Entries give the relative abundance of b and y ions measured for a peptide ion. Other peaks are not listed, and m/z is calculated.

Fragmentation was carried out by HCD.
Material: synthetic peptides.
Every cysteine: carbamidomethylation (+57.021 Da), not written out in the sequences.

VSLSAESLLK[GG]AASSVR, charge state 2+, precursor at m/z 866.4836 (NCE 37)
175.119	24 <y1>
187.108	19 <b2>
274.187	4 <y2>
361.219	10 <y3>
387.224	7 <b4>
448.251	28 <y4>
519.289	35 <y5>
587.304	3 <b6>
590.326	79 <y6>
674.336	3 <b7>
716.891	2 <y13²⁺>
832.464	90 <y7>
945.548	94 <y8>
1058.632	52 <y9>
1145.664	100 <y10>
1274.706	69 <y11>
1345.743	45 <y12>
1432.775	51 <y13>
1545.859	6 <y14>
1632.891	3 <y15>

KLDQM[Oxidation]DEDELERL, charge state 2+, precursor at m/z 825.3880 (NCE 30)
242.186	42 <b2>
288.203	55 <y2>
357.213	100 <b3>
417.246	28 <y3>
485.272	10 <b4>
530.330	43 <y4>
560.727	3 <b9²⁺>
583.256	2 <y9²⁺>
632.307	5 <b5>
647.285	5 <y10²⁺>
659.372	85 <y5>
704.798	3 <y11²⁺>
747.334	28 <b6>
759.841	33 <b12²⁺>
761.341	13 <y12²⁺>
774.399	45 <y6>
876.377	5 <b7>
903.442	63 <y7>
991.404	25 <b8>
1018.469	58 <y8>
1120.446	12 <b9>
1165.504	27 <y9>
1233.530	5 <b10>
1293.563	20 <y10>
1362.573	3 <b11>
1408.590	15 <y11>

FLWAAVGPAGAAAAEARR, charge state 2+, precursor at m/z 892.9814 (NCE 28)
175.119	57 <y1>
261.160	23 <b2>
402.257	28 <y3>
447.239	31 <b3>
518.276	34 <b4>
520.783	28 <y11²⁺>
549.294	59 <y12²⁺>
589.313	59 <b5>
598.828	27 <y13²⁺>
634.347	18 <y14²⁺>
669.865	28 <y15²⁺>
688.382	34 <b6>
745.403	12 <b7>
762.905	100 <y16²⁺>
819.447	16 <y17²⁺>
872.470	22 <y9>
1040.560	56 <y11>
1097.581	95 <y12>
1196.649	28 <y13>
1267.687	23 <y14>
1338.724	15 <y15>
1610.844	45 <b17>